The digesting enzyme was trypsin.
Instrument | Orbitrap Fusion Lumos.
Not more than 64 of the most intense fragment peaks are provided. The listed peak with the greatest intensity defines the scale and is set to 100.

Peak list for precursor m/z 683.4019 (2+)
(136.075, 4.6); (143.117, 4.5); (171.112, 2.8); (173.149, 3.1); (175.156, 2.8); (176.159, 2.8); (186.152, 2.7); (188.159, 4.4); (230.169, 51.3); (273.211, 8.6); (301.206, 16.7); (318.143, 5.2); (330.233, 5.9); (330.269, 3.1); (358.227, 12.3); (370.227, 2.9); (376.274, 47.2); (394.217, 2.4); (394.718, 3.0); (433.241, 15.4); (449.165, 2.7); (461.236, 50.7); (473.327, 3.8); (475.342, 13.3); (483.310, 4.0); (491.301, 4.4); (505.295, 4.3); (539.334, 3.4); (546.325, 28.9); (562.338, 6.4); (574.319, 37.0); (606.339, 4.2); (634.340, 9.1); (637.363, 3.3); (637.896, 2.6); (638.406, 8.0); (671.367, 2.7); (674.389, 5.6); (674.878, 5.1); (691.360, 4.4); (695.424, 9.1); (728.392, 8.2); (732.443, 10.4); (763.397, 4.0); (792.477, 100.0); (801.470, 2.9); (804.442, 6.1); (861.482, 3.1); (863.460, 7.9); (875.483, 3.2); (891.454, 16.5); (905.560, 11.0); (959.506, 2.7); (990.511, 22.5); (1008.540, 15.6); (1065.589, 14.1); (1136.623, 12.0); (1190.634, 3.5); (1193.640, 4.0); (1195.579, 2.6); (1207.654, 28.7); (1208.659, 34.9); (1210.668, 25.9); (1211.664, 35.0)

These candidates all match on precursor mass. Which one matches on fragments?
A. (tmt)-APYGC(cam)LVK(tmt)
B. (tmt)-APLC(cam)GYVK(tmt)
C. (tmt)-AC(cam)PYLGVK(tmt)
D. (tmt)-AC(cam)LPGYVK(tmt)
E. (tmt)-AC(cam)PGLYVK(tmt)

Answer: D

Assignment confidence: very strong
Explained peaks: {"y_1": 376.274, "y_2": 475.342, "y_3": 638.406, "y_4": 695.424, "y_5": 792.477, "y_6": 905.560, "y_7": 1065.589, "b_1": 301.206, "b_2": 461.236, "b_3": 574.319, "b_4": 671.367, "b_5": 728.392, "b_6": 891.454, "a_1": 273.211, "a_2": 433.241, "a_3": 546.325, "a_6": 863.460, "precursor-H2O 2+": 674.389, "precursor-NH3 2+": 674.878, "int. PGY": 318.143, "immonium Y": 136.075, "intact tag": 230.169}